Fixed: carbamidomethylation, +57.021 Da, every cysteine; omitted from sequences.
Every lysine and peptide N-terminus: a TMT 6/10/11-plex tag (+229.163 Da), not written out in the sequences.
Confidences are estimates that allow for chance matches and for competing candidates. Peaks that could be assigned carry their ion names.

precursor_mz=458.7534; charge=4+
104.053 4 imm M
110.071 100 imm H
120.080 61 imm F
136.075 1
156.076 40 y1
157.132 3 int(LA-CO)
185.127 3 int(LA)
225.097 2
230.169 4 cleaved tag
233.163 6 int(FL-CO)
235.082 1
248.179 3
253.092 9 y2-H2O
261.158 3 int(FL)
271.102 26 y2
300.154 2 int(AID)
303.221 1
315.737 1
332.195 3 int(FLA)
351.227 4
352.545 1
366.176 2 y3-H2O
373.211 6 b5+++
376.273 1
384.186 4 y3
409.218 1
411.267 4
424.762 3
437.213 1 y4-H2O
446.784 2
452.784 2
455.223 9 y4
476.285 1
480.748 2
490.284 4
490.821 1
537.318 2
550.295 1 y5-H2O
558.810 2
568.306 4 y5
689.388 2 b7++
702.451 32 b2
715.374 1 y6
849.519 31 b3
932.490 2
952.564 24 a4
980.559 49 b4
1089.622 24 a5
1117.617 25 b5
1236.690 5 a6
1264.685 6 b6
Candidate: KDFMHFLAIDH
Probability: 0.99
Modifications: only the fixed ones | Precursor mass error: -0.6 ppm | Matched intensity: 92% | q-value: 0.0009 | Observed mass: 1830.984 Da | Residues whose order the peaks leave open: K1-D2

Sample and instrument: The sample material stems from Nematostella vectensis. Sample details: material: decellularized mesoglea (extracellular matrix). Enzyme: trypsin. Run on Q Exactive.